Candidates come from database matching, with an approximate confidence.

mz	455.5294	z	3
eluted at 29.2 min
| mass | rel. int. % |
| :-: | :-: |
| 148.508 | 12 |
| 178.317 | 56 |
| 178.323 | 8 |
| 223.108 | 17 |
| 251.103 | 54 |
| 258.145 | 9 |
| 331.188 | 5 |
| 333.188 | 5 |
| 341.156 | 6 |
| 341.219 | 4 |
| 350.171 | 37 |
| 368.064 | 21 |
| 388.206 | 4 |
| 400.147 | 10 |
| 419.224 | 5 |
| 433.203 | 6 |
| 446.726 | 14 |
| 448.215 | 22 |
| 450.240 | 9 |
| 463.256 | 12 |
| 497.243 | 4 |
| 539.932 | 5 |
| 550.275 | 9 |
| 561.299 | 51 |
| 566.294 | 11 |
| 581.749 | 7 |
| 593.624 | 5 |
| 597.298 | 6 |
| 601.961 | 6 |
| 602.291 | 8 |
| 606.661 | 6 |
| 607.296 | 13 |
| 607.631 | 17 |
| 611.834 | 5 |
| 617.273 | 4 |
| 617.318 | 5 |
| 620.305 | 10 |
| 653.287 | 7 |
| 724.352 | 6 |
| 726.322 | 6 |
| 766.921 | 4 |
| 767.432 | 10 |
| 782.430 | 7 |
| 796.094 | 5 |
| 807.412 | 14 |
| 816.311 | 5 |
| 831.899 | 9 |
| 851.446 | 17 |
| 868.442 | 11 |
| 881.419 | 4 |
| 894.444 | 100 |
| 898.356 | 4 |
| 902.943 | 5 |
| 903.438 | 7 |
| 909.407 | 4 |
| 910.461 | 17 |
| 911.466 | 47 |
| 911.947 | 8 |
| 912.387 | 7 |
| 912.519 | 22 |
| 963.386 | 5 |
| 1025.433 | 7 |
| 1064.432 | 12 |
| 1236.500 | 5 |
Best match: DAHSPMC[+57.0215]FTNGK
Confidence: 0.90
Neutral mass: 1363.566 Da
Ions assigned: 1064.43 (c(9)), 566.29 (y(5)), 400.15 (b(7)++), 550.28 (z(5)), 581.75 (z(10)++), 1025.43 (z(9)), 341.16 (c(3)), 726.32 (y(6)), 816.31 (c(7)), 963.39 (c(8)), 419.22 (y(4)), 617.27 (z(11)++)
Another precursor seems to contribute: SYVLDASR [z=2] - 251.10 (b(2)), 333.19 (y(3)), 350.17 (b(3)), 448.22 (y(4)), 463.26 (b(4)), 561.30 (y(5))

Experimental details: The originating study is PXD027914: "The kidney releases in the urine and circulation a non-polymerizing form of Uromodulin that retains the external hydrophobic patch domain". The sample: organism: Homo sapiens; method: Orbitrap Fusion Lumos, trypsin digest, EThcD. The proteins underwent trypsin digestion. The peptide ions were fragmented by EThcD.